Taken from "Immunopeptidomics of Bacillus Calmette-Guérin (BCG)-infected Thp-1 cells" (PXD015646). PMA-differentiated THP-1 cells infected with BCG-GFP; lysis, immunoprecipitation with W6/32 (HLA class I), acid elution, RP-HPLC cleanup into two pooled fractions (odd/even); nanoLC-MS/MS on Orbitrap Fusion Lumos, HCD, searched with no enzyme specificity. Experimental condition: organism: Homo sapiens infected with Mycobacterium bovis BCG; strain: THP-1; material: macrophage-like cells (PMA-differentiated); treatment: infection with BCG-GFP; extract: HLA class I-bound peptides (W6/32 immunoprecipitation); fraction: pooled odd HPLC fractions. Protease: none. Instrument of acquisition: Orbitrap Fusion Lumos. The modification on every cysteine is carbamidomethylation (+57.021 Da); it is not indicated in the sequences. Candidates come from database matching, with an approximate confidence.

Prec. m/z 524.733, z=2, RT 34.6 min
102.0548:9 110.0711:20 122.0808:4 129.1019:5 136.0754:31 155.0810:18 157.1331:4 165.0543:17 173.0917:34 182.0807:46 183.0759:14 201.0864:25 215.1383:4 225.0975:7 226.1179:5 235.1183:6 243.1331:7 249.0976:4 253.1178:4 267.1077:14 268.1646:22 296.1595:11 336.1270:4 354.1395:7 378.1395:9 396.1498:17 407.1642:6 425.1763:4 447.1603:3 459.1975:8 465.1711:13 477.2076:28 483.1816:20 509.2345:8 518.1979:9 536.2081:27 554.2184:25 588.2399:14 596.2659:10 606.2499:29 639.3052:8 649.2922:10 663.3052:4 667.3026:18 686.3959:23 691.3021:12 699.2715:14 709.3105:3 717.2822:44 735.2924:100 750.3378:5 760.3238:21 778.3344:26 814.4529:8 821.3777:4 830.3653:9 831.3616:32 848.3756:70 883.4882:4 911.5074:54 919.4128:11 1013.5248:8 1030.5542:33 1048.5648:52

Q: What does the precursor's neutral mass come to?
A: 1047.451 Da, which is the difference m/z − 1.00728 multiplied by 2.

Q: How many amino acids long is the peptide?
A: 9 amino acid residues.

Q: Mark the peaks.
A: 735.2924: y6, 848.3756: y7, 182.0807: y1, 717.2822: y6-H2O, 173.0917: a2, 136.0754: Imm-Y, 606.2499: y5, 477.2076: y4, 778.3344: b7-H2O, 201.0864: b2, 483.1816: EEHS internal, 110.0711: Imm-H, 396.1498: EEH internal, 183.0759: b2-H2O, 588.2399: y5-H2O, 267.1077: EH internal, 691.3021: b6-H2O, 296.1595: b3-H2O, 919.4128: y8, 830.3653: y7-H2O, 378.1395: EEH-H2O internal, 102.0548: a1, 509.2345: IEEH internal, 459.1975: y4-H2O, 225.0975: HS internal, 243.1331: IE internal, 354.1395: EHS internal, 249.0976: EH-H2O internal, 336.1270: EHS-H2O internal, 215.1383: IE-CO internal, 253.1178: y2, 425.1763: EHSA internal, 709.3105: b6

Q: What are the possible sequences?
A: EAIEEHSAY
Confidence: almost certain

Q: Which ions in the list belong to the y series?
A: y1, y2, y4, y5, y6, y7 and y8.